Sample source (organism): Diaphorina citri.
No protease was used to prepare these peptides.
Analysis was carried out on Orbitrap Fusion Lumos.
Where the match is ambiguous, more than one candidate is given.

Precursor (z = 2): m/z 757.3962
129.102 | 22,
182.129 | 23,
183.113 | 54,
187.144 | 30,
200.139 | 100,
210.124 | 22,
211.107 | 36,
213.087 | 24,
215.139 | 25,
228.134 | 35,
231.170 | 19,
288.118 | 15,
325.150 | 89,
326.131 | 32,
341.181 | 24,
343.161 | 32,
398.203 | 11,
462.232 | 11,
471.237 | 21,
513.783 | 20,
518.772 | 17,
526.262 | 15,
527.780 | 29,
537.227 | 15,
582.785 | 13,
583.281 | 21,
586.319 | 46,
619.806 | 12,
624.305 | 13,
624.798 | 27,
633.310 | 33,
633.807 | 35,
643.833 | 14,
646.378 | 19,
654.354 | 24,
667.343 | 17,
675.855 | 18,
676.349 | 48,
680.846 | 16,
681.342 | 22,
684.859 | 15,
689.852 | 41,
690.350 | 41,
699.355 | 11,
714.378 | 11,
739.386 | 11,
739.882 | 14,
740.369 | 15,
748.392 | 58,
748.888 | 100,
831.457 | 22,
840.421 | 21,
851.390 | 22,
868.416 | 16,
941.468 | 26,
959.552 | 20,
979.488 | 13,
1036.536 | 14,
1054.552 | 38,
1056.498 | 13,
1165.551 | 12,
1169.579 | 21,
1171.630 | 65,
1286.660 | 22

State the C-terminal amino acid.
Valine, written V.

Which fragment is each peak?
y2 +IV = 231.170 | y6 = 646.378 | y8 +GQ = 831.457 | y9 +K = 959.552 | y11 +PD = 1171.630 | y11^2+ = 586.319 | y12 +D = 1286.660 | y12^2+ = 643.833 | b2 +QV = 228.134 | b3 +D = 343.161 | b8 = 868.416 | y13-NH3^2+ = 684.859 | b2-H2O = 210.124 | b2-NH3 = 211.107 | b3-H2O = 325.150 | b3-NH3 = 326.131 | b5-H2O = 537.227 | b8-NH3 = 851.390 | b9-NH3 = 979.488 | b11-NH3 = 1165.551 | b11-H2O^2+ = 582.785 | b11-NH3^2+ = 583.281 | b12-H2O^2+ = 633.310 | b12-NH3^2+ = 633.807 | b13-H2O^2+ = 689.852 | b13-NH3^2+ = 690.350 | a2 = 200.139 | a8 = 840.421 | parent-H2O^2+ = 748.392 | parent-NH3^2+ = 748.888 | internal TI-CO = 187.144 | internal DP = 213.087 | internal TI = 215.139 | internal GET = 288.118 | internal PDK = 341.181 | internal PDKG = 398.203 | internal PDKGQ = 526.262 | internal PDKGQK = 654.354

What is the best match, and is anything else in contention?
QVDPDKGQKGETIV
Confidence: 0.99
Also possible: -